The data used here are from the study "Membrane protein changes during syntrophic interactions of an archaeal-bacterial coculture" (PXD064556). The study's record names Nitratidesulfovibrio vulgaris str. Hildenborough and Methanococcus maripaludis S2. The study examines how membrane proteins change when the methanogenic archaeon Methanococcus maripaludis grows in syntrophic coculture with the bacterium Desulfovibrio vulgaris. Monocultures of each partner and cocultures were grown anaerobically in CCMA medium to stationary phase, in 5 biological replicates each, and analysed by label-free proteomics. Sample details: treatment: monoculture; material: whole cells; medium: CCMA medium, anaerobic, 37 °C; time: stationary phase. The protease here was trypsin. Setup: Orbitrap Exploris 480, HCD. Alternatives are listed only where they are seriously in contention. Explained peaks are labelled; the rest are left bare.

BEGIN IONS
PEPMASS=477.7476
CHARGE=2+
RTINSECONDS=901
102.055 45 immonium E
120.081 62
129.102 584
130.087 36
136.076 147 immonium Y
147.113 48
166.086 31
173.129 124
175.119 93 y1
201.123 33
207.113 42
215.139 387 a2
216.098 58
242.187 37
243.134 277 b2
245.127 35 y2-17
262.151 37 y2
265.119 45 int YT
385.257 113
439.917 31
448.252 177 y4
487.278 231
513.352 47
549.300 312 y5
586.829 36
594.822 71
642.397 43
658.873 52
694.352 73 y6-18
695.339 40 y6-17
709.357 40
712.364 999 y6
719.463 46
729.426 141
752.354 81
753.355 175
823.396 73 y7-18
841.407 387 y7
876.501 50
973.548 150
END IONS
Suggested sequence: IEYTSVSR - very high
Chemical formula: C41H67N11O15 | Mass error: -1.2 ppm | Backbone bonds with an ion: 6 of 7 | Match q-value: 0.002 | From protein: A-type ATP synthase subunit B (atpB, Q6LYE6) | Protein's organism: Methanococcus maripaludis | Termini: one end was not made by the enzyme | Order not shown by the fragments: S5-V6